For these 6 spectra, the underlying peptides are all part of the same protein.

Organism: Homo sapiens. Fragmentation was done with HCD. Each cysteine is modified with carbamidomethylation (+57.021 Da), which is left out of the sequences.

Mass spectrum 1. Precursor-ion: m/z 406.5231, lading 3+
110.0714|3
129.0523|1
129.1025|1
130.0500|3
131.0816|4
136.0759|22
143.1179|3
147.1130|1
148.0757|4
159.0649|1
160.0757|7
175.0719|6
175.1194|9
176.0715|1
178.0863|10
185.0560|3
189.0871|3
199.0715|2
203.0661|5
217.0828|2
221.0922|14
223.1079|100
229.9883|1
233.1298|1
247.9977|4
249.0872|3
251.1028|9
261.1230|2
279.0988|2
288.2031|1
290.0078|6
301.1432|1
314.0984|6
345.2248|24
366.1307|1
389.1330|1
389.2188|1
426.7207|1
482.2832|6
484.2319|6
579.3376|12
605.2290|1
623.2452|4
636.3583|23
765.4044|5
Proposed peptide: SYDSEGPHGLR
Est. probability: 0.99
Annotation:
110.0714|3 <imm H>
129.0523|1 <none>
129.1025|1 <none>
130.0500|3 <none>
131.0816|4 <none>
136.0759|22 <imm Y>
143.1179|3 <none>
147.1130|1 <none>
148.0757|4 <none>
159.0649|1 <none>
160.0757|7 <none>
175.0719|6 <int(DS-CO)>
175.1194|9 <y1>
176.0715|1 <none>
178.0863|10 <none>
185.0560|3 <int(DS-H2O)>
189.0871|3 <int(SE-CO)>
199.0715|2 <int(SE-H2O)>
203.0661|5 <int(DS)>
217.0828|2 <int(SE)>
221.0922|14 <none>
223.1079|100 <a2>
229.9883|1 <none>
233.1298|1 <y4-NH3++>
247.9977|4 <none>
249.0872|3 <none>
251.1028|9 <b2>
261.1230|2 <none>
279.0988|2 <int(YD)>
288.2031|1 <y2>
290.0078|6 <none>
301.1432|1 <none>
314.0984|6 <none>
345.2248|24 <y3>
366.1307|1 <b3>
389.1330|1 <int(DSEG)>
389.2188|1 <none>
426.7207|1 <y8++>
482.2832|6 <y4>
484.2319|6 <y9++>
579.3376|12 <y5>
605.2290|1 <none>
623.2452|4 <none>
636.3583|23 <y6>
765.4044|5 <y7>

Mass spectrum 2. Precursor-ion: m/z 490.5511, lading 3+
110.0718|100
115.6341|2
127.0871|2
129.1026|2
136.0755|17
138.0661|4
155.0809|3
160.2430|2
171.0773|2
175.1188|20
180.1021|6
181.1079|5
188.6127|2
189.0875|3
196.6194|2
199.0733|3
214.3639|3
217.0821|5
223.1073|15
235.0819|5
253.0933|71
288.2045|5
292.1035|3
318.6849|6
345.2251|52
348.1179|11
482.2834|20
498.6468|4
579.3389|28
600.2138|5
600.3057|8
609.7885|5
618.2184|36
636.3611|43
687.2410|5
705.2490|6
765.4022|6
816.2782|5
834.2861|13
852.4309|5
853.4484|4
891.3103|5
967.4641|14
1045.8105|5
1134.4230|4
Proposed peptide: HDSYDSEGPHGLR
Est. probability: 0.99
Annotation:
110.0718|100 <imm H>
115.6341|2 <none>
127.0871|2 <int(GP-CO)>
129.1026|2 <none>
136.0755|17 <imm Y>
138.0661|4 <none>
155.0809|3 <int(GP)>
160.2430|2 <none>
171.0773|2 <none>
175.1188|20 <y1>
180.1021|6 <none>
181.1079|5 <none>
188.6127|2 <none>
189.0875|3 <int(SE-CO)>
196.6194|2 <none>
199.0733|3 <int(SE-H2O)>
214.3639|3 <none>
217.0821|5 <int(SE)>
223.1073|15 <none>
235.0819|5 <b2-H2O>
253.0933|71 <b2>
288.2045|5 <y2>
292.1035|3 <none>
318.6849|6 <y6++>
345.2251|52 <y3>
348.1179|11 <none>
482.2834|20 <y4>
498.6468|4 <none>
579.3389|28 <y5>
600.2138|5 <b5-H2O>
600.3057|8 <none>
609.7885|5 <none>
618.2184|36 <b5>
636.3611|43 <y6>
687.2410|5 <b6-H2O>
705.2490|6 <b6>
765.4022|6 <y7>
816.2782|5 <b7-H2O>
834.2861|13 <b7>
852.4309|5 <y8>
853.4484|4 <none>
891.3103|5 <b8>
967.4641|14 <y9>
1045.8105|5 <none>
1134.4230|4 <none>

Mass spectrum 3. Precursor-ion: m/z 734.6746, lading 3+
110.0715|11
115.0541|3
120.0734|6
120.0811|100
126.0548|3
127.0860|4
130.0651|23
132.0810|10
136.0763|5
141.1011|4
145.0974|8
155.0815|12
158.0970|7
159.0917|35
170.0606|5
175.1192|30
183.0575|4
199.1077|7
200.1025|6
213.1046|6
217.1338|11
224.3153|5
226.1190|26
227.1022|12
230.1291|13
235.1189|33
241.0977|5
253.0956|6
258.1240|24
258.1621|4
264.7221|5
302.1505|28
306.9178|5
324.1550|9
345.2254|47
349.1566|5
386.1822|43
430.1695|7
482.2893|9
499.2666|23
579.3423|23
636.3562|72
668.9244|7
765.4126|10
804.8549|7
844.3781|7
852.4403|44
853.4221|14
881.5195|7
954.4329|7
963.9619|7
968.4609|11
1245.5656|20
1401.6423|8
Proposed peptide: WAQLPHHDSYDSEGPHGLR
Est. probability: 0.99
Annotation:
110.0715|11 <imm H>
115.0541|3 <none>
120.0734|6 <none>
120.0811|100 <none>
126.0548|3 <none>
127.0860|4 <int(GP-CO)>
130.0651|23 <none>
132.0810|10 <none>
136.0763|5 <imm Y>
141.1011|4 <none>
145.0974|8 <none>
155.0815|12 <int(GP)>
158.0970|7 <none>
159.0917|35 <imm W>
170.0606|5 <none>
175.1192|30 <y1>
183.0575|4 <none>
199.1077|7 <none>
200.1025|6 <int(AQ)>
213.1046|6 <none>
217.1338|11 <none>
224.3153|5 <none>
226.1190|26 <none>
227.1022|12 <none>
230.1291|13 <a2>
235.1189|33 <int(PH)>
241.0977|5 <none>
253.0956|6 <int(HD)>
258.1240|24 <b2>
258.1621|4 <none>
264.7221|5 <none>
302.1505|28 <none>
306.9178|5 <none>
324.1550|9 <none>
345.2254|47 <y3>
349.1566|5 <none>
386.1822|43 <b3>
430.1695|7 <none>
482.2893|9 <y4>
499.2666|23 <b4>
579.3423|23 <y5>
636.3562|72 <y6>
668.9244|7 <none>
765.4126|10 <y7>
804.8549|7 <none>
844.3781|7 <none>
852.4403|44 <y8>
853.4221|14 <b7-NH3>
881.5195|7 <none>
954.4329|7 <none>
963.9619|7 <y17-H2O++>
968.4609|11 <none>
1245.5656|20 <none>
1401.6423|8 <none>

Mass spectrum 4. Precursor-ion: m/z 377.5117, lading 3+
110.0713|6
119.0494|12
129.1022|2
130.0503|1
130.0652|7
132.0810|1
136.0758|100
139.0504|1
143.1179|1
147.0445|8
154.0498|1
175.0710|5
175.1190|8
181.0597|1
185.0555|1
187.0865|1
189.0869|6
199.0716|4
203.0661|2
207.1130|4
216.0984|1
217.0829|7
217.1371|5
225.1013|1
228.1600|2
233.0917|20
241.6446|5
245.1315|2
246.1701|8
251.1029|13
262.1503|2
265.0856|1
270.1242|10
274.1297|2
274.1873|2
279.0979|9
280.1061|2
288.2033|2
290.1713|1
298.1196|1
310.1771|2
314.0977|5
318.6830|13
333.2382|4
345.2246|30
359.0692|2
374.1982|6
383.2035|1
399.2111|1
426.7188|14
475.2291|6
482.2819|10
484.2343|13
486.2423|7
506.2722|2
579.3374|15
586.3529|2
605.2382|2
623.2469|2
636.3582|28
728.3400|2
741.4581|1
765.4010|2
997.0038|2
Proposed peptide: YDSEGPHGLR
Est. probability: 0.99
Annotation:
110.0713|6 <imm H>
119.0494|12 <none>
129.1022|2 <none>
130.0503|1 <none>
130.0652|7 <none>
132.0810|1 <none>
136.0758|100 <imm Y>
139.0504|1 <none>
143.1179|1 <none>
147.0445|8 <none>
154.0498|1 <none>
175.0710|5 <int(DS-CO)>
175.1190|8 <y1>
181.0597|1 <none>
185.0555|1 <int(DS-H2O)>
187.0865|1 <none>
189.0869|6 <int(SE-CO)>
199.0716|4 <int(SE-H2O)>
203.0661|2 <int(DS)>
207.1130|4 <none>
216.0984|1 <none>
217.0829|7 <int(SE)>
217.1371|5 <none>
225.1013|1 <none>
228.1600|2 <none>
233.0917|20 <none>
241.6446|5 <y4++>
245.1315|2 <none>
246.1701|8 <none>
251.1029|13 <a2>
262.1503|2 <none>
265.0856|1 <none>
270.1242|10 <none>
274.1297|2 <none>
274.1873|2 <none>
279.0979|9 <b2>
280.1061|2 <none>
288.2033|2 <y2>
290.1713|1 <y5++>
298.1196|1 <none>
310.1771|2 <none>
314.0977|5 <none>
318.6830|13 <y6++>
333.2382|4 <none>
345.2246|30 <y3>
359.0692|2 <none>
374.1982|6 <y7-H2O++>
383.2035|1 <y7++>
399.2111|1 <none>
426.7188|14 <y8++>
475.2291|6 <y9-H2O++>
482.2819|10 <y4>
484.2343|13 <y9++>
486.2423|7 <none>
506.2722|2 <none>
579.3374|15 <y5>
586.3529|2 <none>
605.2382|2 <none>
623.2469|2 <none>
636.3582|28 <y6>
728.3400|2 <none>
741.4581|1 <none>
765.4010|2 <y7>
997.0038|2 <none>

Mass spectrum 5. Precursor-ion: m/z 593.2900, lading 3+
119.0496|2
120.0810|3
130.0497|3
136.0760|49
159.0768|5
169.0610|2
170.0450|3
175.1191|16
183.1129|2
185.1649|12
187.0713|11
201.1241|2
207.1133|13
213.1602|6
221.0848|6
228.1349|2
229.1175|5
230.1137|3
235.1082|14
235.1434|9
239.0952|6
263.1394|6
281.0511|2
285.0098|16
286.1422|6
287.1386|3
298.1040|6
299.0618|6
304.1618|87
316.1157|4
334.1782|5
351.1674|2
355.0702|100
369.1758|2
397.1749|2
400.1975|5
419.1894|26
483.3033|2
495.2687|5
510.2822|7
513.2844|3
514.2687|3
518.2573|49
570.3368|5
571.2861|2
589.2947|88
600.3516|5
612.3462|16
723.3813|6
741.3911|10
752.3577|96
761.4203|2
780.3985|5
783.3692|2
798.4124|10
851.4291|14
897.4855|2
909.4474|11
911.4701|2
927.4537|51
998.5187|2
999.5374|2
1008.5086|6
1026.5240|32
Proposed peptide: [Acetyl]-GSGRLVEGEVYAVDER
Est. probability: 0.90
Annotation:
119.0496|2 <none>
120.0810|3 <none>
130.0497|3 <none>
136.0760|49 <imm Y>
159.0768|5 <a2>
169.0610|2 <b2-H2O>
170.0450|3 <none>
175.1191|16 <y1>
183.1129|2 <none>
185.1649|12 <int(LV-CO)>
187.0713|11 <b2>
201.1241|2 <int(VE-CO)>
207.1133|13 <int(YA-CO)>
213.1602|6 <int(LV)>
221.0848|6 <none>
228.1349|2 <none>
229.1175|5 <int(VE)>
230.1137|3 <none>
235.1082|14 <int(YA)>
235.1434|9 <int(VY-CO)>
239.0952|6 <none>
263.1394|6 <int(VY)>
281.0511|2 <none>
285.0098|16 <none>
286.1422|6 <y5-H2O++>
287.1386|3 <y2-NH3>
298.1040|6 <int(EGE-H2O)>
299.0618|6 <none>
304.1618|87 <y2>
316.1157|4 <int(EGE)>
334.1782|5 <int(VYA)>
351.1674|2 <none>
355.0702|100 <none>
369.1758|2 <none>
397.1749|2 <none>
400.1975|5 <b4>
419.1894|26 <y3>
483.3033|2 <none>
495.2687|5 <b5-H2O>
510.2822|7 <none>
513.2844|3 <none>
514.2687|3 <none>
518.2573|49 <y4>
570.3368|5 <none>
571.2861|2 <y5-H2O>
589.2947|88 <y5>
600.3516|5 <none>
612.3462|16 <b6>
723.3813|6 <b7-H2O>
741.3911|10 <b7>
752.3577|96 <y6>
761.4203|2 <none>
780.3985|5 <b8-H2O>
783.3692|2 <none>
798.4124|10 <b8>
851.4291|14 <y7>
897.4855|2 <none>
909.4474|11 <b9-H2O>
911.4701|2 <none>
927.4537|51 <b9>
998.5187|2 <none>
999.5374|2 <none>
1008.5086|6 <b10-H2O>
1026.5240|32 <b10>

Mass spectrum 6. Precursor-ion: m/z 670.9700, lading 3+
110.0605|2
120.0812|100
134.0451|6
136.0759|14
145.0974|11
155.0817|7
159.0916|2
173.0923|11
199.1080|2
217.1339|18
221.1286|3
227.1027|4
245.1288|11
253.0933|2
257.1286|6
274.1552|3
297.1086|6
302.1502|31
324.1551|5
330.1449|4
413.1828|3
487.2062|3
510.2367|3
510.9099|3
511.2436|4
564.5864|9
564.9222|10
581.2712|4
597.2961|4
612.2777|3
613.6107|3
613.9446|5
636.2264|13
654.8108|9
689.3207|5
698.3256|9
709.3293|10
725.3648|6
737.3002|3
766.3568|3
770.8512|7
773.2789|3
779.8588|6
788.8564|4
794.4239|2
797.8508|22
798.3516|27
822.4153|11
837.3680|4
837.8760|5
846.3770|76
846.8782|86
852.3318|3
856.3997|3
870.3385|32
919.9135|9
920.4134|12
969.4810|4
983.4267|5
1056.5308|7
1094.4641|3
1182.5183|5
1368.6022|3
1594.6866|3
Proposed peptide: ATFPPEWAQLPHHDSYD
Est. probability: 0.99
Annotation:
110.0605|2 <none>
120.0812|100 <imm F>
134.0451|6 <y1>
136.0759|14 <imm Y>
145.0974|11 <a2>
155.0817|7 <b2-H2O>
159.0916|2 <imm W>
173.0923|11 <b2>
199.1080|2 <int(PE-CO)>
217.1339|18 <int(FP-CO)>
221.1286|3 <none>
227.1027|4 <int(PE)>
245.1288|11 <int(FP)>
253.0933|2 <int(HD)>
257.1286|6 <none>
274.1552|3 <none>
297.1086|6 <y2>
302.1502|31 <b3-H2O>
324.1551|5 <int(PPE)>
330.1449|4 <none>
413.1828|3 <int(PEW)>
487.2062|3 <int(PHHD)>
510.2367|3 <int(PPEW)>
510.9099|3 <none>
511.2436|4 <none>
564.5864|9 <y14+++>
564.9222|10 <y14+++ 13C>
581.2712|4 <int(PPEWA)>
597.2961|4 <none>
612.2777|3 <int(PEWAQ)>
613.6107|3 <y15+++>
613.9446|5 <y15+++ 13C>
636.2264|13 <y5>
654.8108|9 <none>
689.3207|5 <none>
698.3256|9 <none>
709.3293|10 <int(PPEWAQ)>
725.3648|6 <int(PEWAQL)>
737.3002|3 <int(PHHDSY)>
766.3568|3 <none>
770.8512|7 <none>
773.2789|3 <y6>
779.8588|6 <none>
788.8564|4 <none>
794.4239|2 <none>
797.8508|22 <y13++>
798.3516|27 <y13++ 13C>
822.4153|11 <none>
837.3680|4 <y14-H2O++>
837.8760|5 <y14-H2O++ 13C>
846.3770|76 <y14++>
846.8782|86 <y14++ 13C>
852.3318|3 <y7-H2O>
856.3997|3 <none>
870.3385|32 <y7>
919.9135|9 <y15++>
920.4134|12 <y15++ 13C>
969.4810|4 <none>
983.4267|5 <y8>
1056.5308|7 <none>
1094.4641|3 <y9-NH3>
1182.5183|5 <y10>
1368.6022|3 <y11>
1594.6866|3 <y13>

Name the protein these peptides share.
Gamma-glutamylaminecyclotransferase (GGACT, Q9BVM4).

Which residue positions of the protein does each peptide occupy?
GSGRLVEGEVYAVDER (58-73), ATFPPEWAQLPHHDSYD (122-138), WAQLPHHDSYDSEGPHGLR (128-146), HDSYDSEGPHGLR (134-146), SYDSEGPHGLR (136-146), YDSEGPHGLR (137-146).

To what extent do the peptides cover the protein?
27%, that is 41 of 153 residues.